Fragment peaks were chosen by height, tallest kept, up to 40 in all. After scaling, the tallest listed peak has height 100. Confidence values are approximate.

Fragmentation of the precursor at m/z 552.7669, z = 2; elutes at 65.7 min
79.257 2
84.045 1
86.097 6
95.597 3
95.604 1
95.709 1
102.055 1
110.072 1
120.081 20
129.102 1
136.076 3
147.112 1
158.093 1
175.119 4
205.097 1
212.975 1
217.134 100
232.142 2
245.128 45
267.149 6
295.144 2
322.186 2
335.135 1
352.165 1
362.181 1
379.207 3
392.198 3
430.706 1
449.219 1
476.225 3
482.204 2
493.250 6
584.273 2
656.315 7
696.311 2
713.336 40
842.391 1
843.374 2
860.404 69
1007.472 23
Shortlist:
1. PFFGYNFGR | 99%
Monoisotopic mass: 1103.5189 Da
Precursor mass error: +0.3 ppm
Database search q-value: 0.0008
Protein's organism: Bos taurus
Order not shown by the fragments: none
Peaks accounted for: 120.08 [F immonium] | 136.08 [Y immonium] | 158.09 [y1-NH3+] | 175.12 [y1+] | 205.10 [FG internal] | 217.13 [a2+] | 232.14 [y2+] | 245.13 [b2+] | 267.15 [FF-CO internal] | 295.14 [FF internal] | 335.14 [GYN internal] | 352.17 [FFG internal] | 362.18 [y3-NH3+] | 379.21 [y3+] | 392.20 [b3+] | 430.71 [y7++] | 449.22 [b4+] | 476.23 [y4-NH3+] | 482.20 [FGYN internal] | 493.25 [y4+] | 656.32 [y5+] | 696.31 [y6-NH3+] | 713.34 [y6+] | 843.37 [y7-NH3+] | 860.40 [y7+] | 1007.47 [y8+]

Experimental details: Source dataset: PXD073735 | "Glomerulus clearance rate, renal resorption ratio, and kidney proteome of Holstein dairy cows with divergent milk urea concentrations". The sample was sourced from Bos taurus. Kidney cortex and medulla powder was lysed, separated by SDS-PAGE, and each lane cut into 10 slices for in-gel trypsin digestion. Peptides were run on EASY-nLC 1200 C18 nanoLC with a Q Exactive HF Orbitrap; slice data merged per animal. Conditions of this sample: strain: German Holstein; material: kidney cortex and medulla; medium: total mixed ration, 15% crude protein. enzyme=trypsin. Run on Q Exactive HF.